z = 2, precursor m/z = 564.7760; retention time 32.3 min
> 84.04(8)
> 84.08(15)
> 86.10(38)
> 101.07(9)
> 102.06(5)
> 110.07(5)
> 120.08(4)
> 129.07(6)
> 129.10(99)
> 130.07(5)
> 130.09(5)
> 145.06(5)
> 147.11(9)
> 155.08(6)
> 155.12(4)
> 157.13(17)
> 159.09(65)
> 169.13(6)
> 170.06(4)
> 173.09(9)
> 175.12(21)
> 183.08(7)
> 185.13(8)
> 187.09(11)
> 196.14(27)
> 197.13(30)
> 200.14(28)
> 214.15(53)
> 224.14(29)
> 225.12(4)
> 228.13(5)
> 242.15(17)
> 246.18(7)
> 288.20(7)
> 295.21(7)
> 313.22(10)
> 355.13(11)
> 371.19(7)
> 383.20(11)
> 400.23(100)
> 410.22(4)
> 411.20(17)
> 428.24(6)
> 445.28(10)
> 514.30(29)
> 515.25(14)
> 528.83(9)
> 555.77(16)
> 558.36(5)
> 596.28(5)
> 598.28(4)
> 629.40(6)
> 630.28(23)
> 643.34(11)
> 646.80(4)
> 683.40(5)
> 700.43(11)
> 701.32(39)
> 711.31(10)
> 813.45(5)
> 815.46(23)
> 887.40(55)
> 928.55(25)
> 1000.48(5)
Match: QLWADDPQR
Match confidence: 0.99
Intensity explained: 50%
Bond coverage: 6 of 8
From protein: ABC-type transport auxiliary lipoprotein component domain-containing protein (Pden_2691, A1B5I4)
Residues: 75-83
Precursor neutral mass: 1127.537 Da
Stretches of unproven order: P7-Q8
Peaks accounted for: imm. Q-NH3 (84.04); imm. L/I (86.10); a1 (101.07); imm. W (159.09); y1 (175.12); a2 (214.15); b2-H2O (224.14); b2-NH3 (225.12); b2 (242.15); y3-NH3 (383.20); y3 (400.23); b3-H2O (410.22); b3-NH3 (411.20); prec-H2O 2+ (555.77); b5-H2O (596.28); y5 (630.28); y6 (701.32); b6-H2O (711.31); y7 (887.40); y8 (1000.48)
Likely also present: AKLDAAIAQVK (2+, m/z 564.34): y1 (147.11); b2 (200.14); y2 (246.18); b3 (313.22); y4 (445.28); y5 (558.36); y6 (629.40); y7 (700.43); y8 (815.46)

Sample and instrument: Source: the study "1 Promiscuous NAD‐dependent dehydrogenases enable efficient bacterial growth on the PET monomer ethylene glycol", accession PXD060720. The sample originates from Paracoccus denitrificans SD1. Cell pellets lysed in detergent with heat and sonication, reduced (TCEP), alkylated (iodoacetamide), SP3 cleanup and tryptic digest, C18 desalting; nanoLC C18 reversed-phase, Orbitrap, data-independent acquisition. Experimental condition: material: cells. The protease used was trypsin. Recorded with HCD fragmentation (instrument: Orbitrap Exploris 480).